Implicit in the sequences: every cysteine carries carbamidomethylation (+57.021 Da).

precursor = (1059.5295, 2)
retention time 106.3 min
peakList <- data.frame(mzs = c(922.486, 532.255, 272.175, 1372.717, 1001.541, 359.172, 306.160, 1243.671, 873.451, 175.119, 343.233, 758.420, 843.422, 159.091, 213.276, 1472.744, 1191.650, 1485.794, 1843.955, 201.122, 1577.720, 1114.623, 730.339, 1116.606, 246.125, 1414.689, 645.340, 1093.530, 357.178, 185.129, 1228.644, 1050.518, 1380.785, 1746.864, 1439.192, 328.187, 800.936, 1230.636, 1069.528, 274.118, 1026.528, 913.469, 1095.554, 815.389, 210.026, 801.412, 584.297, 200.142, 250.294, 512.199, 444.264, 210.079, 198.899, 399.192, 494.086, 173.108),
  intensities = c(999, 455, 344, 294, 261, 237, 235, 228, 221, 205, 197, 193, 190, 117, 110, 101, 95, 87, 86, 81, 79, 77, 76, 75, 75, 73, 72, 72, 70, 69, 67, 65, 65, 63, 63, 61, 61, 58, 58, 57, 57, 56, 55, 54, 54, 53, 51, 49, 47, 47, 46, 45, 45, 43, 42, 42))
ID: SWPFNLEEIKDLLPEMR at M+1
Estimated probability: 0.90
Not ruled out: -
PTMs: none | Theoretical neutral mass: 2116.0663 Da | Intensity explained: 61% | Bond coverage: 12 of 16 | Organism: Homo sapiens | Neutral mass: 2117.044 Da (M+1 peak)
Fragment assignments:
W immonium	159.09
y1+	175.12
a2+	246.13
b2+	274.12
y2+	306.16
internal NLE	357.18
internal PFN	359.17
y4+	532.26
y5+	645.34
internal PFNLEE	730.34
y6+	758.42
y7+	873.45
y15++	922.49
y8+	1001.54
parent-NH3++	1050.52
y9+	1114.62
y10+	1243.67
y11+	1372.72
b12+	1472.74
y12+	1485.79
y15+	1843.96

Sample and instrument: Sample origin: Homo sapiens. Digestion of the proteins employed trypsin. The fragments were produced by HCD.